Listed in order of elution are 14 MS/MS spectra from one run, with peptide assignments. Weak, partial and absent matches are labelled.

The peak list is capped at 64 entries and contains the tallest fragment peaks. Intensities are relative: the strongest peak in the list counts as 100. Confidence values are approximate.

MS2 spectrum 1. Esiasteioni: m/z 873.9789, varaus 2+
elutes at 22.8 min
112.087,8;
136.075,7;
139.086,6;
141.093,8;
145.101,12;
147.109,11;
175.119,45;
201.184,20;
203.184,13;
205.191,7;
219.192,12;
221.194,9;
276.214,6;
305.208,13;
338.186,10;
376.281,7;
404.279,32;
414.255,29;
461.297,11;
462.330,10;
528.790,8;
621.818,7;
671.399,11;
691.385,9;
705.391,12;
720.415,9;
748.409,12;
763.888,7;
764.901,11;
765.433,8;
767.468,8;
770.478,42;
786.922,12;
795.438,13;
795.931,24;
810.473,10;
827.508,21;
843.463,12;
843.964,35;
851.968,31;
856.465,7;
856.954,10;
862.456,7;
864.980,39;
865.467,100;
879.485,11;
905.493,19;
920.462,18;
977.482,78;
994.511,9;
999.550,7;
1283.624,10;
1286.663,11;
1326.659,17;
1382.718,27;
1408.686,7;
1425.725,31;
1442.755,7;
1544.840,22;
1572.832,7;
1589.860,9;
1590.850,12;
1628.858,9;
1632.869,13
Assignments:
| m/z | ion |
|---|---|
| 175.119 | y1 |
| 338.186 | y2 |
| 770.478 | y3 |
| 999.550 | y5 |
| 621.818 | y7++ |
| 404.279 | b1 |
| 748.409 | b4 |
| 862.456 | b5 |
| 977.482 | b6 |
| 705.391 | b7++ |
| 1572.832 | b8 |
| 786.922 | b8++ |
| 1326.659 | y8-NH3 |
| 376.281 | a1 |
| 720.415 | a4 |
| 1544.840 | a8 |
| 864.980 | prec-H2O++ |
| 865.467 | prec-NH3++ |
| 112.087 | imm R-NH3 |
| 136.075 | imm Y |
| 305.208 | intact tag |
What it could be: {"(+304.21)-VTGE(+57.02)NDK(+304.21)YR": 0.70, "other": 0.30}

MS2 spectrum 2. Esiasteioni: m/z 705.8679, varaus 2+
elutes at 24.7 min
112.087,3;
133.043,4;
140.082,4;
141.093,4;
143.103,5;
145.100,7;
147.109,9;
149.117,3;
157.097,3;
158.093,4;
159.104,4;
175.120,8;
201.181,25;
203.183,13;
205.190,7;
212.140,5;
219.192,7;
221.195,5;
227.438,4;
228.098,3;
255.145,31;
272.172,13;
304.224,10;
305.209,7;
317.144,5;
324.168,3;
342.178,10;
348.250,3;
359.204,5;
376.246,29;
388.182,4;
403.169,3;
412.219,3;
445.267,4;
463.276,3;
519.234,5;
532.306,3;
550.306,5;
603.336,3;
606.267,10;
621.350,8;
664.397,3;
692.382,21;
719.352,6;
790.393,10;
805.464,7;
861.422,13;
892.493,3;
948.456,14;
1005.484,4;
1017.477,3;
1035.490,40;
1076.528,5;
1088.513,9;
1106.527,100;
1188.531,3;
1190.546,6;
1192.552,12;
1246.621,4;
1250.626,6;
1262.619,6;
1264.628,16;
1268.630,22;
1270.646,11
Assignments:
| m/z | ion |
|---|---|
| 175.120 | y1 |
| 272.172 | y2 |
| 359.204 | y3 |
| 519.234 | y4 |
| 606.267 | y5 |
| 719.352 | y6 |
| 790.393 | y7 |
| 861.422 | y8 |
| 948.456 | y9 |
| 1035.490 | y10 |
| 376.246 | b1 |
| 463.276 | b2 |
| 550.306 | b3 |
| 621.350 | b4 |
| 692.382 | b5 |
| 805.464 | b6 |
| 892.493 | b7 |
| 158.093 | y1-NH3 |
| 255.145 | y2-NH3 |
| 342.178 | y3-NH3 |
| 1017.477 | y10-H2O |
| 445.267 | b2-H2O |
| 532.306 | b3-H2O |
| 603.336 | b4-H2O |
| 348.250 | a1 |
| 664.397 | a5 |
| 317.144 | internal-SSAA |
| 112.087 | imm R-NH3 |
| 133.043 | imm C(cam) |
What it could be: {"(+304.21)-ASSAALSC(+57.02)SPR": 0.99}
Explained intensity: 45% | Source protein: Tensin-2 (TNS2, A0A452DSA4) | Order not fixed by the main ion series: none

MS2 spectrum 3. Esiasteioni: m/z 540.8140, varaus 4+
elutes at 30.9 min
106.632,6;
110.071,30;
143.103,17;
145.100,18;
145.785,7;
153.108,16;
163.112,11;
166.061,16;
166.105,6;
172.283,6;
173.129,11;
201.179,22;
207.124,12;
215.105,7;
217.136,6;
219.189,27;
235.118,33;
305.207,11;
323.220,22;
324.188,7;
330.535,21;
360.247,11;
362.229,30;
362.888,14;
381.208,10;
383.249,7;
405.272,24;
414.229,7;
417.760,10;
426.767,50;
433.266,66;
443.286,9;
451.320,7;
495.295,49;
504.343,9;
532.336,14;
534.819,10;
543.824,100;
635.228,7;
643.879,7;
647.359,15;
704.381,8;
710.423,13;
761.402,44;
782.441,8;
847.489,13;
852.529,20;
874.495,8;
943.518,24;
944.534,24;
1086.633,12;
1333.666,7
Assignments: nothing assigned
What it could be: none found

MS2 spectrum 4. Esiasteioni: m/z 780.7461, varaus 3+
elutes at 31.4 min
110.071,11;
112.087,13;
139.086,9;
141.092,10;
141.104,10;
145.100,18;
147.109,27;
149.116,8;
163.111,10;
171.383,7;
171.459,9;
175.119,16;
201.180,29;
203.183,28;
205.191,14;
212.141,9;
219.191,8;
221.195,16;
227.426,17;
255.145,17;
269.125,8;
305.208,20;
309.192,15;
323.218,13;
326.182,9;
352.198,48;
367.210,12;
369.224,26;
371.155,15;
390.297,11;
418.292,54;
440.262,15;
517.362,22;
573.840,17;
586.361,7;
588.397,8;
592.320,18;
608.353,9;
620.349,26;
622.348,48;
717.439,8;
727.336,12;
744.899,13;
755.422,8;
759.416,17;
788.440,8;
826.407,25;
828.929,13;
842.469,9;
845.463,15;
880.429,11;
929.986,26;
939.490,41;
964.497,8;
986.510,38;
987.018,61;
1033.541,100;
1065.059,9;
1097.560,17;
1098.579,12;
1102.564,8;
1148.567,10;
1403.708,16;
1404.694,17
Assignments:
| m/z | ion |
|---|---|
| 175.119 | y1 |
| 369.224 | y3 |
| 440.262 | y4 |
| 1097.560 | y11 |
| 418.292 | b1 |
| 517.362 | b2 |
| 588.397 | b3 |
| 717.439 | b4 |
| 622.348 | b9++ |
| 744.899 | b12++ |
| 986.510 | b17++ |
| 255.145 | y2-NH3 |
| 352.198 | y3-NH3 |
| 620.349 | y6-CH4SO |
| 788.440 | y8-CH4SO |
| 845.463 | y9-CH4SO |
| 1033.541 | y11-CH4SO |
| 1148.567 | y12-CH4SO |
| 390.297 | a1 |
| 759.416 | prec-CH4SO+++ |
| 371.155 | internal-PGTN(+0.98) |
| 112.087 | imm R-NH3 |
| 987.018 | b17++ isotope |
What it could be: {"(+304.21)-IVAERPGTN(+0.98)STGPAPM(+15.99)APPR": 0.55, "(+304.21)-IVAERPGTN(+0.98)STGPAP(+15.99)MAPPR": 0.20, "(+304.21)-IVAERPGTN(+0.98)STGP(+15.99)APMAPPR": 0.10, "other": 0.15}
Localization is not certain.

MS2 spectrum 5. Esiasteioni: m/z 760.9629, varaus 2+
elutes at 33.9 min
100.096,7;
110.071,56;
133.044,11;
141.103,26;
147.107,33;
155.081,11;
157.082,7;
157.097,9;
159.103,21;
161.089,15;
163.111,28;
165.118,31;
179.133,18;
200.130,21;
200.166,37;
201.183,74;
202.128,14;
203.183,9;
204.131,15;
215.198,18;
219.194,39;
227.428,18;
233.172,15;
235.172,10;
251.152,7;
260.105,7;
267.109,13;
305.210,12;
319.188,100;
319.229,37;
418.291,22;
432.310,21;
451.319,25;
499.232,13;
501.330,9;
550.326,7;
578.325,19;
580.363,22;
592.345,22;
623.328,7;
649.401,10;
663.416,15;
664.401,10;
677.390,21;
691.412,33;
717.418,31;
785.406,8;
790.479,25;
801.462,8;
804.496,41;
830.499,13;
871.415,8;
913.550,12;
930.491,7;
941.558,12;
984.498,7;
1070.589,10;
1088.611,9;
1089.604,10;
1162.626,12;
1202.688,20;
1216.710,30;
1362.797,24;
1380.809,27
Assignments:
| m/z | ion |
|---|---|
| 451.319 | y1 |
| 580.363 | y2 |
| 717.418 | y3 |
| 830.499 | y4 |
| 418.291 | b1 |
| 592.345 | b2 |
| 691.412 | b3 |
| 804.496 | b4 |
| 941.558 | b5 |
| 1070.589 | b6 |
| 663.416 | a3 |
| 110.071 | imm H |
What it could be: {"(+304.21)-LC(+71.04)VLHEK(+304.21)": 0.90}
Explained intensity: 23% | Order not fixed by the main ion series: none

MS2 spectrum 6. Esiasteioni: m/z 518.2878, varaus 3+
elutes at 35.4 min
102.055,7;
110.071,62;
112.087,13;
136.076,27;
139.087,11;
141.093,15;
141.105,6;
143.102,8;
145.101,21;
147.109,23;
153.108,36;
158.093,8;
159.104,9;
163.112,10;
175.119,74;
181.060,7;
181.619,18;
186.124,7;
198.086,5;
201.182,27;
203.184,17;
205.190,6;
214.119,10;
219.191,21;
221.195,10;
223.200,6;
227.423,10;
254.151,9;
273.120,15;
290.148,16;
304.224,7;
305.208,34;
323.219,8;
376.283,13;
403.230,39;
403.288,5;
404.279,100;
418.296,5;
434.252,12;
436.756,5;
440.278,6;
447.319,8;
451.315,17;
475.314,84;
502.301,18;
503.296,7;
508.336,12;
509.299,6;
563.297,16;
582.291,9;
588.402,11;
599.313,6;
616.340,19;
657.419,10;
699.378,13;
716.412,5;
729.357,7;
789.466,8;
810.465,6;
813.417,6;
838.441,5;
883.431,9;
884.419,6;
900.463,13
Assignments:
| m/z | ion |
|---|---|
| 175.119 | y1 |
| 290.148 | y2 |
| 403.230 | y3 |
| 502.301 | y4 |
| 616.340 | y5 |
| 404.279 | b1 |
| 475.314 | b2 |
| 588.402 | b3 |
| 789.466 | b5 |
| 158.093 | y1-NH3 |
| 273.120 | y2-NH3 |
| 599.313 | y5-NH3 |
| 699.378 | y6-CH4SO |
| 813.417 | y7-CH4SO |
| 657.419 | b4-H2O |
| 376.283 | a1 |
| 447.319 | a2 |
| 186.124 | internal-NV-CO |
| 214.119 | internal-NV |
| 112.087 | imm R-NH3 |
What it could be: {"(+304.21)-VALSNM(+15.99)NVIDR as its M+1 isotope": 0.99}
Explained intensity: 46% | Order not fixed by the main ion series: S4-N5

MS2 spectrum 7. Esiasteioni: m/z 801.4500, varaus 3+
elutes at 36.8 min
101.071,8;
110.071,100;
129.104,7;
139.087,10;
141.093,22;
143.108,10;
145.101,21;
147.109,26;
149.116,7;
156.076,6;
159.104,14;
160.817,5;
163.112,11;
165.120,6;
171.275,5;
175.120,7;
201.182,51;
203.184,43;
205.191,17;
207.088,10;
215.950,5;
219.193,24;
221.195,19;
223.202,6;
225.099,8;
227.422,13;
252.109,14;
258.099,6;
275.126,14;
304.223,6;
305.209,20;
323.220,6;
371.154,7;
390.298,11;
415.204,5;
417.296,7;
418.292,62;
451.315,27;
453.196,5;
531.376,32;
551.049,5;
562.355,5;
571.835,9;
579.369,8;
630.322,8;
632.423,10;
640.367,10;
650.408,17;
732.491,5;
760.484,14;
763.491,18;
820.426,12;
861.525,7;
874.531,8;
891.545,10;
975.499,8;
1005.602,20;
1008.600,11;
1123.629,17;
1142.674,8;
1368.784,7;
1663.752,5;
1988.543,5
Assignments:
| m/z | ion |
|---|---|
| 451.315 | y1 |
| 579.369 | y2 |
| 650.408 | y3 |
| 763.491 | y4 |
| 891.545 | y5 |
| 1005.602 | y6 |
| 1142.674 | y7 |
| 571.835 | y7++ |
| 640.367 | y8++ |
| 418.292 | b1 |
| 531.376 | b2 |
| 632.423 | b3 |
| 760.484 | b4 |
| 861.525 | b5 |
| 1008.600 | b6 |
| 1123.629 | b7 |
| 820.426 | b11++ |
| 562.355 | y2-NH3 |
| 874.531 | y5-NH3 |
| 390.298 | a1 |
| 732.491 | a4 |
| 252.109 | internal-HN |
| 101.071 | imm Q |
| 110.071 | imm H |
| 305.209 | intact tag |
What it could be: {"(+304.21)-LITQTFN(+0.98)HHNQLAQK(+304.21)": 0.90}
Explained intensity: 51% | Order not fixed by the main ion series: none

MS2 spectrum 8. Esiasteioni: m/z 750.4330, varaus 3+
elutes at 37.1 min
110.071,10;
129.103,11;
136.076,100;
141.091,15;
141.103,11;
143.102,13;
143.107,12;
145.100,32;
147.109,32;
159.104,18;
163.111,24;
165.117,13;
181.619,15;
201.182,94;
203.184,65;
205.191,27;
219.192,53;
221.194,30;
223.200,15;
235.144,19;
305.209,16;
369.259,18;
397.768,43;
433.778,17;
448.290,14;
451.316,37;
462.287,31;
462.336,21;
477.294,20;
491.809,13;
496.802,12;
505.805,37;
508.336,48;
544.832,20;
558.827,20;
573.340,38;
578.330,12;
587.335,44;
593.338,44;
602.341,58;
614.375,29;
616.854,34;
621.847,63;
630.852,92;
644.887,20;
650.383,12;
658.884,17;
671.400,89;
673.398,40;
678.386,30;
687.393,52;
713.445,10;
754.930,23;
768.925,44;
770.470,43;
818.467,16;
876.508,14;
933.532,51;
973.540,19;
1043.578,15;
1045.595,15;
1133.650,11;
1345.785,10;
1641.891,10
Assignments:
| m/z | ion |
|---|---|
| 451.316 | y1 |
| 614.375 | y2 |
| 713.445 | y3 |
| 876.508 | y4 |
| 369.259 | b1++ |
| 462.287 | b2++ |
| 505.805 | b3++ |
| 587.335 | b4++ |
| 630.852 | b5++ |
| 687.393 | b6++ |
| 768.925 | b7++ |
| 818.467 | b8++ |
| 496.802 | b3-H2O++ |
| 578.330 | b4-H2O++ |
| 621.847 | b5-H2O++ |
| 678.386 | b6-H2O++ |
| 136.076 | imm Y |
| 305.209 | intact tag |
What it could be: {"(+304.21)-K(+304.21)E(+57.02)SYSIYVYK(+304.21)": 0.50, "other": 0.50}

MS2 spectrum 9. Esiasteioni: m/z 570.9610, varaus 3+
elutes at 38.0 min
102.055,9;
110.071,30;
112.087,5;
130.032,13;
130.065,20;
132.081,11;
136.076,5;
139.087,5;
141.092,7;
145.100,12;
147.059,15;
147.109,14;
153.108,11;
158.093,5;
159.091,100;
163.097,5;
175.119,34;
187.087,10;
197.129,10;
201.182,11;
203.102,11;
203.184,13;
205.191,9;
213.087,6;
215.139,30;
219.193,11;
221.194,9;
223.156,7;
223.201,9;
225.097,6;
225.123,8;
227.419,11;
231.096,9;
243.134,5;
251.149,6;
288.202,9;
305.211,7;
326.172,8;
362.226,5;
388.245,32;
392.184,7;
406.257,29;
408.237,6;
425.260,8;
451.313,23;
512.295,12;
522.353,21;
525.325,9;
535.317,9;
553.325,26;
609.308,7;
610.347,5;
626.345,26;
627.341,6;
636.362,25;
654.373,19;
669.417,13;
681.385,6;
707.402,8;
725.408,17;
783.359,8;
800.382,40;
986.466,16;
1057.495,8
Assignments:
| m/z | ion |
|---|---|
| 175.119 | y1 |
| 288.202 | y2 |
| 425.260 | y3 |
| 512.295 | y4 |
| 626.345 | y5 |
| 800.382 | y6 |
| 986.466 | y7 |
| 1057.495 | y8 |
| 406.257 | b1 |
| 553.325 | b2 |
| 654.373 | b3 |
| 725.408 | b4 |
| 158.093 | y1-NH3 |
| 408.237 | y3-NH3 |
| 609.308 | y5-NH3 |
| 783.359 | y6-NH3 |
| 392.184 | y6-NH3++ |
| 535.317 | b2-H2O |
| 636.362 | b3-H2O |
| 707.402 | b4-H2O |
| 525.325 | a2 |
| 223.156 | internal-HL-CO |
| 225.097 | internal-SH |
| 251.149 | internal-HL |
| 110.071 | imm H |
| 112.087 | imm R-NH3 |
| 159.091 | imm W |
| 305.211 | intact tag |
What it could be: {"(+304.21)-TFTAWC(+71.04)NSHLR": 0.90}
Explained intensity: 54% | Order not fixed by the main ion series: none

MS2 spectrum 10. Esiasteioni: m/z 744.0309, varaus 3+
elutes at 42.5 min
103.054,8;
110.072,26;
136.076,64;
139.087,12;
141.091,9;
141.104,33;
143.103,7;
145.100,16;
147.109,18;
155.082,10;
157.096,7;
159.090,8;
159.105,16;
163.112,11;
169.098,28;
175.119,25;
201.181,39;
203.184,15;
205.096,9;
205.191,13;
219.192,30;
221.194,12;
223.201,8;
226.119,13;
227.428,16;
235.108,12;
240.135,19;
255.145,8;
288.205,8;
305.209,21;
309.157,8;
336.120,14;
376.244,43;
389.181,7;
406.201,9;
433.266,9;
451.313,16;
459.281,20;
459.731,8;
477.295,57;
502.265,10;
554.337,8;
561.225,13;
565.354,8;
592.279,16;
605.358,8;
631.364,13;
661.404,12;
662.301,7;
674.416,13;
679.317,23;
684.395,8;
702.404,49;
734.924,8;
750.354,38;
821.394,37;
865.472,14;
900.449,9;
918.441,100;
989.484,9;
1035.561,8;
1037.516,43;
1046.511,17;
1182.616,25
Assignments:
| m/z | ion |
|---|---|
| 175.119 | y1 |
| 406.201 | y4 |
| 592.279 | y5 |
| 679.317 | y6 |
| 750.354 | y7 |
| 821.394 | y8 |
| 918.441 | y9 |
| 459.731 | y9++ |
| 989.484 | y10 |
| 1046.511 | y11 |
| 376.244 | b1 |
| 477.295 | b2 |
| 631.364 | b4 |
| 702.404 | b5 |
| 865.472 | b6 |
| 1037.516 | b8 |
| 389.181 | y4-NH3 |
| 662.301 | y6-NH3 |
| 900.449 | y9-H2O |
| 459.281 | b2-H2O |
| 684.395 | b5-H2O |
| 674.416 | a5 |
| 155.082 | internal-PG |
| 169.098 | internal-AP |
| 205.096 | internal-FG |
| 226.119 | internal-PGA |
| 235.108 | internal-AY |
| 240.135 | internal-APA |
| 336.120 | internal-YGD |
| 136.076 | imm Y |
| 159.090 | imm W |
What it could be: {"(+304.21)-ATPGAYGDFGAPAASWSGSR": 0.99}
Explained intensity: 62% | Source protein: LEM domain-containing protein 2 (LEMD2, A0A452F157) | Order not fixed by the main ion series: P3-G4, G7-D8, S17-S19

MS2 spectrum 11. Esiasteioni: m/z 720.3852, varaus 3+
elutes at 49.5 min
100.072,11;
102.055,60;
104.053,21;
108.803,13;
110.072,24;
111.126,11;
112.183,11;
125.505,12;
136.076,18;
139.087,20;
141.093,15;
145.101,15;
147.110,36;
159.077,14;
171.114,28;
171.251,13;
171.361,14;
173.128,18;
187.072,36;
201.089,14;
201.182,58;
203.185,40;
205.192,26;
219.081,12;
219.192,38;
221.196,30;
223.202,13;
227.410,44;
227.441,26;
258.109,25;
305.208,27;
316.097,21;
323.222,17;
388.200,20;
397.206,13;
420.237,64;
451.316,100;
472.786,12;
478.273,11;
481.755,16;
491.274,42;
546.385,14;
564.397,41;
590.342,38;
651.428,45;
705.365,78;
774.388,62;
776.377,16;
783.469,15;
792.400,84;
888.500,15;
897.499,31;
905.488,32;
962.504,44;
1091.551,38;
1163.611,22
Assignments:
| m/z | ion |
|---|---|
| 451.316 | y1 |
| 564.397 | y2 |
| 651.428 | y3 |
| 897.499 | y5 |
| 420.237 | b1 |
| 491.274 | b2 |
| 590.342 | b3 |
| 705.365 | b4 |
| 792.400 | b5 |
| 905.488 | b6 |
| 962.504 | b7 |
| 1091.551 | b8 |
| 546.385 | y2-H2O |
| 774.388 | b5-H2O |
| 159.077 | internal-GE-CO |
| 171.114 | internal-AV |
| 187.072 | internal-GE |
| 219.081 | internal-MS |
| 258.109 | internal-GEA |
| 102.055 | imm E |
| 104.053 | imm M |
| 305.208 | intact tag |
What it could be: {"(+304.21)-DAVDSLGEAVDMSIK(+304.21) as its M+1 isotope": 0.99}
Explained intensity: 57% | Source protein: BLOC-1 related complex subunit 6 (BORCS6, A0A452EBB6) | Order not fixed by the main ion series: A9-V10, D11-M12

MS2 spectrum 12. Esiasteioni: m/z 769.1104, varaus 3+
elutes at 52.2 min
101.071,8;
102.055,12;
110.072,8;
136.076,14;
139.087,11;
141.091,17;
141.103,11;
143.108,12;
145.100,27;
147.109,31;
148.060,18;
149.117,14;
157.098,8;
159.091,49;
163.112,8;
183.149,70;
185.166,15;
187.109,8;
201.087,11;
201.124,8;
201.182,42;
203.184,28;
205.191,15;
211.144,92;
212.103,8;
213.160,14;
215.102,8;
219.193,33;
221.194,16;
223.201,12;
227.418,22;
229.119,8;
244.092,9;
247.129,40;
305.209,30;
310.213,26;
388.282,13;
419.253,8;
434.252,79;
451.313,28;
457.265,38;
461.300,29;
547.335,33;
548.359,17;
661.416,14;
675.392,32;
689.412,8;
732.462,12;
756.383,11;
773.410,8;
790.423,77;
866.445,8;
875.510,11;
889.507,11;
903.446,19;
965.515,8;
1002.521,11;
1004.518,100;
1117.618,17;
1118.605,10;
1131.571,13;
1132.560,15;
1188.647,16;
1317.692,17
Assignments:
| m/z | ion |
|---|---|
| 148.060 | y1 |
| 247.129 | y2 |
| 457.265 | y4 |
| 434.252 | b1 |
| 547.335 | b2 |
| 675.392 | b3 |
| 790.423 | b4 |
| 889.507 | b5 |
| 1004.518 | b6 |
| 1117.618 | b7 |
| 1188.647 | b8 |
| 1317.692 | b9 |
| 229.119 | y2-H2O |
| 773.410 | b4-NH3 |
| 310.213 | internal-PLV |
| 661.416 | internal-EVK(+304.21) |
| 101.071 | imm Q |
| 102.055 | imm E |
What it could be: {"(+304.21)-ELQDVDLAEVK(+304.21)PLVE": 0.99}
Explained intensity: 39% | Order not fixed by the main ion series: V10-K11, P12-L13

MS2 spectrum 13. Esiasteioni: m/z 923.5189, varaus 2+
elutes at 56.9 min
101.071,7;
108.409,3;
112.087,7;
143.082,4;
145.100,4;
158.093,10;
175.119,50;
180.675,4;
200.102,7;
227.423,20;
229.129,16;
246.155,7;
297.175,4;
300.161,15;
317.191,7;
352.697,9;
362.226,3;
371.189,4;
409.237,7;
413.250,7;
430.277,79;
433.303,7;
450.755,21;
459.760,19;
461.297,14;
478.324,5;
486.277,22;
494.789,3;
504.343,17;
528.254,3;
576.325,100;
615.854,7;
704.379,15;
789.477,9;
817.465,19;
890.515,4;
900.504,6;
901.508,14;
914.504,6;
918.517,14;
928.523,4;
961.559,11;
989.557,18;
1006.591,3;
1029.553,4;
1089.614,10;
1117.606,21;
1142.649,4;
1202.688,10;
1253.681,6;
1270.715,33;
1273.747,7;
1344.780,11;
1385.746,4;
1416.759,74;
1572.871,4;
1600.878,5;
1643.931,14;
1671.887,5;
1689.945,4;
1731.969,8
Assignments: nothing assigned
What it could be: no peptide assigned

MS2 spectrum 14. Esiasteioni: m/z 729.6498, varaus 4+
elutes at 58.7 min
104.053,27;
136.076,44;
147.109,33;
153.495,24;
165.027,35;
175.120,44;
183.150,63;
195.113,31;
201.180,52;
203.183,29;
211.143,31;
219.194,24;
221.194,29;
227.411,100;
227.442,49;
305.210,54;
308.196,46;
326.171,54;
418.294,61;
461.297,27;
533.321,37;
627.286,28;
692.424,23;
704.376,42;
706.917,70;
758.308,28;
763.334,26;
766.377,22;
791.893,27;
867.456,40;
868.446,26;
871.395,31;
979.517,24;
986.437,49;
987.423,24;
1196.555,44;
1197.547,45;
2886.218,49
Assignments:
| m/z | ion |
|---|---|
| 175.120 | y1 |
| 758.308 | y5 |
| 871.395 | y6 |
| 986.437 | y7 |
| 1196.555 | y9 |
| 418.294 | b1 |
| 533.321 | b2 |
| 704.376 | b4 |
| 867.456 | b5 |
| 706.917 | b7++ |
| 308.196 | internal-PPI |
| 326.171 | internal-PLD |
| 104.053 | imm M |
| 136.076 | imm Y |
| 305.210 | intact tag |
What it could be: {"(+304.21)-LDGNYLK(+304.21)PPIPLDLMMC(+71.04)FR": 0.70, "other": 0.30}

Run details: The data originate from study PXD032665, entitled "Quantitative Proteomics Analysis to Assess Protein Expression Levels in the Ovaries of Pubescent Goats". Source species: Capra hircus. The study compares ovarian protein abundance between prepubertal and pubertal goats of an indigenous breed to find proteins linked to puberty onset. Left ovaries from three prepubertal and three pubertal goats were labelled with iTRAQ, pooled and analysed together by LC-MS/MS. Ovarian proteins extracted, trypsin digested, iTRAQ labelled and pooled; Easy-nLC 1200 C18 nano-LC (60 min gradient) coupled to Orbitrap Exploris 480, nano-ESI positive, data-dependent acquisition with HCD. Recorded for this sample: strain: Anhui white goat; material: ovary; itraq mix: prepubertal and pubertal ovaries. The peptides result from digestion with trypsin.